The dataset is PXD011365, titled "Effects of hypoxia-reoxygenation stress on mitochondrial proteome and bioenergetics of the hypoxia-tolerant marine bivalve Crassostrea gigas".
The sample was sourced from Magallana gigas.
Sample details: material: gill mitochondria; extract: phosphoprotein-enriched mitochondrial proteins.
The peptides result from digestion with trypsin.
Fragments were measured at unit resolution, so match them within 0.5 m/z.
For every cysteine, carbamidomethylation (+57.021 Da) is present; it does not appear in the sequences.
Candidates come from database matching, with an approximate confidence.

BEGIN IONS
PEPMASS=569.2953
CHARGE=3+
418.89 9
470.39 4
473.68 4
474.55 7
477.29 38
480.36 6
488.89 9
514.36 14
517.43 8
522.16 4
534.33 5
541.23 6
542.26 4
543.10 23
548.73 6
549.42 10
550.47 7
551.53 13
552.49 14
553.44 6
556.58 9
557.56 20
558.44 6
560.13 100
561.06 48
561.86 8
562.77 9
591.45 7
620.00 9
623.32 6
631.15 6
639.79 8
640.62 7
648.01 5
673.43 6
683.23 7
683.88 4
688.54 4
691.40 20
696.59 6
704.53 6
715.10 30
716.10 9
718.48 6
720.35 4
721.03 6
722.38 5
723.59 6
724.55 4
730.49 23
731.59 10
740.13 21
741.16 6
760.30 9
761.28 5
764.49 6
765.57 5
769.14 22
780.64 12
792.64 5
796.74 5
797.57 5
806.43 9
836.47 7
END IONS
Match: GKLEQGFSEGLDNALK - almost certain
Theoretical neutral mass: 1704.8683 Da; Precursor mass error: -2.5 ppm; Cleavages seen: 5 of 15; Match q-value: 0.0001
Fragment assignments:
mz,ion
560.13,y5
673.43,y6
730.49,y7
760.30,b7
488.89,b9^2
780.64,b15^2
561.06,y5 isotope
731.59,y7 isotope
761.28,b7 isotope